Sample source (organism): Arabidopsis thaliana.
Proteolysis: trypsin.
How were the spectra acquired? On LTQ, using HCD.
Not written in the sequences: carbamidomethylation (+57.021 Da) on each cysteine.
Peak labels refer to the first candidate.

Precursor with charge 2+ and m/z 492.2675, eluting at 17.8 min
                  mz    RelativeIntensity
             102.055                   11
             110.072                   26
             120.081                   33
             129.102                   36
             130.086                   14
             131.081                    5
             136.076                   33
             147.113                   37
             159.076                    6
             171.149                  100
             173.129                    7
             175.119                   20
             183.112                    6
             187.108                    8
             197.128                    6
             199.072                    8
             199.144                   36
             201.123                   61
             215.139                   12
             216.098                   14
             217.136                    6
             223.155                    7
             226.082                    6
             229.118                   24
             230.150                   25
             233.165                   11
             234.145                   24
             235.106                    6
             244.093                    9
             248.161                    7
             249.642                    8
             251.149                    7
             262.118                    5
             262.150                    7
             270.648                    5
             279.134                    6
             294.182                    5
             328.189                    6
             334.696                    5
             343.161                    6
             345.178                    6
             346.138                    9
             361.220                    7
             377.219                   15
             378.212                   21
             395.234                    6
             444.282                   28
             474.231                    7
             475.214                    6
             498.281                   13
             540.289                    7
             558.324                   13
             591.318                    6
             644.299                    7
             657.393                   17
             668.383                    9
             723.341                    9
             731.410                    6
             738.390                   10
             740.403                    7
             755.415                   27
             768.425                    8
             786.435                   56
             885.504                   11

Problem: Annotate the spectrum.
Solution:
| m/z | ion |
|---|---|
| 201.123 | a2 |
| 755.415 | y7 |
| 110.072 | immonium H |
| 229.118 | b2 |
| 378.212 | y7 2+ |
| 175.119 | y1 |
| 498.281 | y4 |
| 738.390 | y7-NH3 |
| 668.383 | y6 |
| 249.642 | y4 2+ |
| 361.220 | y3 |
| 262.150 | y2 |
| 334.696 | y6 2+ |

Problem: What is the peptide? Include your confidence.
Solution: DLSGLHVSR
P(correct): 99%